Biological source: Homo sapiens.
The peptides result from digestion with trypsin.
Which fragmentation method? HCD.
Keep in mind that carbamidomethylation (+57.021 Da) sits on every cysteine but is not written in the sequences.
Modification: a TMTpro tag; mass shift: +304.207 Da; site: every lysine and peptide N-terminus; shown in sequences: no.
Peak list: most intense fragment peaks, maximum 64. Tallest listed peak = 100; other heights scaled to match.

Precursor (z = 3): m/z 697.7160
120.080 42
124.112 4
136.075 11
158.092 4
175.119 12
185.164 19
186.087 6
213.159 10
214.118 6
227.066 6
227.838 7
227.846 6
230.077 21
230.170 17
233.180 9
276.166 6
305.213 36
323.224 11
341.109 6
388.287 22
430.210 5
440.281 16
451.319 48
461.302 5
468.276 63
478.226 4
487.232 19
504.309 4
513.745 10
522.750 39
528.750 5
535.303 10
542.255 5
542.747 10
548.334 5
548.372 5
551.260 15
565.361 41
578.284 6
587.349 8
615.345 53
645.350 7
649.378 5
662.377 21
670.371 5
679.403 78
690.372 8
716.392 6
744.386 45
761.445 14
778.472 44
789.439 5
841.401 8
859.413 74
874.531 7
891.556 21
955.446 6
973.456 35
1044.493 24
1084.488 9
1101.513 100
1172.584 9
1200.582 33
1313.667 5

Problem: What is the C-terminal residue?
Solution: K, that is, lysine.

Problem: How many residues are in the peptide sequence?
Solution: It has 13 residues.

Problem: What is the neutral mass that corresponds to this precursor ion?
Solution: 2090.126 Da, calculated as (m/z − 1.00728) × 3.

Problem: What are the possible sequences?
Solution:
1) YFEDNAGVIVNNK (confident)

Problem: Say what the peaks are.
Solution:
Imm-F	120.080
Imm-Y	136.075
int NA-CO	158.092
int VI-CO	185.164
int NA	186.087
int VI	213.159
int VN	214.118
int DN	230.077
tag ion	305.213
a1	440.281
y1	451.319
b1	468.276
y2-NH3	548.334
y2	565.361
a2	587.349
b2	615.345
y3-NH3	662.377
y3	679.403
a3	716.392
b3	744.386
y4-NH3	761.445
y4	778.472
b4-H2O	841.401
b4	859.413
y5-NH3	874.531
y5	891.556
b5-H2O	955.446
b5	973.456
b6	1044.493
b7-NH3	1084.488
b7	1101.513
a8	1172.584
b8	1200.582
b9	1313.667

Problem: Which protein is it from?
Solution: Large ribosomal subunit protein uL14 (RPL23, P62829), residues 97 to 109.

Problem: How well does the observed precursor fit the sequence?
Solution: From the calculated m/z, 697.7171, an error of -1.5 ppm follows.

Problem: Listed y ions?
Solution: y1, y2, y3, y4 and y5.

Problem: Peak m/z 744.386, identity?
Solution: The signal at m/z 744.386 is annotated b3: the first 3 residues (YFE), charge 1+.